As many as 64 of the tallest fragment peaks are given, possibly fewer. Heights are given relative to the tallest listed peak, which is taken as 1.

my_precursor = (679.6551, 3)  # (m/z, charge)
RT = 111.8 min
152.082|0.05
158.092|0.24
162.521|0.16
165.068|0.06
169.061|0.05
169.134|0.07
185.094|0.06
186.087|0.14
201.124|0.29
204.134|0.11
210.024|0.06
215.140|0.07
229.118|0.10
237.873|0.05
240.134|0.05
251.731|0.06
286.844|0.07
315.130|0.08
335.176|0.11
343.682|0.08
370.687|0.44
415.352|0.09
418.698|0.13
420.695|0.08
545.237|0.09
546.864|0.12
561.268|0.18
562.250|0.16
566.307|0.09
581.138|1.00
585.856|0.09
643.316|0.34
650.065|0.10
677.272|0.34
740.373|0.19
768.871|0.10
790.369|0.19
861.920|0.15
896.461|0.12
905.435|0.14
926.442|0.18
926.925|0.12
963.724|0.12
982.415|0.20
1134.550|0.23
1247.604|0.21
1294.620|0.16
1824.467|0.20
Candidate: NAEDAIEALKEYEPEMGK
Assignment confidence: 0.90
Intensity explained: 23%
Backbone bonds with an ion: 8 of 17
Protein match: Calcium-transporting ATPase (atp2a3, A0A6P6K6V0)
Observed mass: 2035.943 Da
Residues whose order the peaks leave open: N1-A2, D4-A5, I6-E7, A8-K10, E11-E13, P14-E15, G17-K18
Labelled peaks:
158.092	a2
169.061	b2-NH3
186.087	b2
204.134	y2
315.130	b3
335.176	y3
561.268	y5
768.871	y13(2+)
861.920	y15(2+)
926.442	y16(2+)
982.415	y8
1294.620	y11

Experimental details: The analysed material came from Carassius carassius. Sample details: material: brain; extract: phosphopeptides (TiO2 enrichment). The peptides come from proteins digested with trypsin. Spectra were acquired on Q Exactive.